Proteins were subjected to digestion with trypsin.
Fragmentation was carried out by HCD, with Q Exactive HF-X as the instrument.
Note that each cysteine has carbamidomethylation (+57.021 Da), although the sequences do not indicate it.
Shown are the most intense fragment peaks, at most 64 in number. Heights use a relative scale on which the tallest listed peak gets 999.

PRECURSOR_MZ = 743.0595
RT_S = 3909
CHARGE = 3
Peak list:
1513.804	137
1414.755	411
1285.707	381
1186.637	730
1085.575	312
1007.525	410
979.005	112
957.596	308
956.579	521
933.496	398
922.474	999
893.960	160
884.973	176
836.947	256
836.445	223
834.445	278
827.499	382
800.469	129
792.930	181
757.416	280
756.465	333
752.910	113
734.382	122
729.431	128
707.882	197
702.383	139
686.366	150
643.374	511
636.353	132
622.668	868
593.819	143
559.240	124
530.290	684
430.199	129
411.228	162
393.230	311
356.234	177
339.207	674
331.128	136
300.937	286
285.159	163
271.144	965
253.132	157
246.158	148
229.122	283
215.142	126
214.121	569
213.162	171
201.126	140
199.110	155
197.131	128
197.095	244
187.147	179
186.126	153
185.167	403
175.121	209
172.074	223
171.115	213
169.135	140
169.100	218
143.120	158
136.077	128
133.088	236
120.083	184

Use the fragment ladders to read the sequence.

The precursor has m/z 743.0595 and charge 3+, which gives a neutral mass of 2226.157 Da.

Start at 19.018 (water plus a proton) and follow the y series from the C-terminus:
y1 175.121: +156.103 = R
y2 246.158: +71.037 = A
y3 393.230: +147.072 = F
y4 530.290: +137.060 = H
y5 643.374: +113.084 = L/I
y6 756.465: +113.091 = L/I
y7 827.499: +71.034 = A
y9 1085.575: +258.076 = possibly E + E
y10 1186.637: +101.062 = T
y11 1285.707: +99.070 = V
y12 1414.755: +129.048 = E
y13 1513.804: +99.049 = V
Remaining mass between the last y ion and MH+: 713.36 = an unassigned stretch

From the N-terminus, the b series, with one proton (1.007) as its origin:
b2 214.121: +213.114 = maybe G + R, or N + V; order not shown
b3 271.144: +57.023 = G

From b 271.144, y 1513.804 and the neutral mass: 443.22 = an unassigned stretch

Sequence with mass gaps: {213.114}G{443.22}VEVT{258.076}ALLHFAR. Mass does not tell L from I, so L stands for either.

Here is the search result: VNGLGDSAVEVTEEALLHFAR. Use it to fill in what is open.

213.114: VN, 213.111 by calculation
443.22: LGDSA, 443.202 by calculation
258.076: EE, 258.085 by calculation
Whole peptide: calculated 2226.128 Da, measured 2226.157.

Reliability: 0.99
Annotated peaks: 120.083 -> imm F, 143.120 -> int GL-CO, 171.115 -> int GL, 172.074 -> int NG, 175.121 -> y1, 186.126 -> a2, 197.095 -> b2-NH3, 201.126 -> int VT, 214.121 -> b2, 229.122 -> int VE, 246.158 -> y2, 253.132 -> b3-H2O, 271.144 -> b3, 285.159 -> int NGL, 331.128 -> int GDSA, 393.230 -> y3, 530.290 -> y4, 593.819 -> y10(2+), 643.374 -> y5, 707.882 -> y12(2+), 756.465 -> y6, 757.416 -> y13(2+), 792.930 -> y14(2+), 827.499 -> y7, 836.445 -> y15(2+), 836.947 -> y15(2+) isotope, 893.960 -> y16(2+), 922.474 -> y17(2+), 979.005 -> y18(2+), 1007.525 -> y19(2+), 1085.575 -> y9, 1186.637 -> y10, 1285.707 -> y11, 1414.755 -> y12, 1513.804 -> y13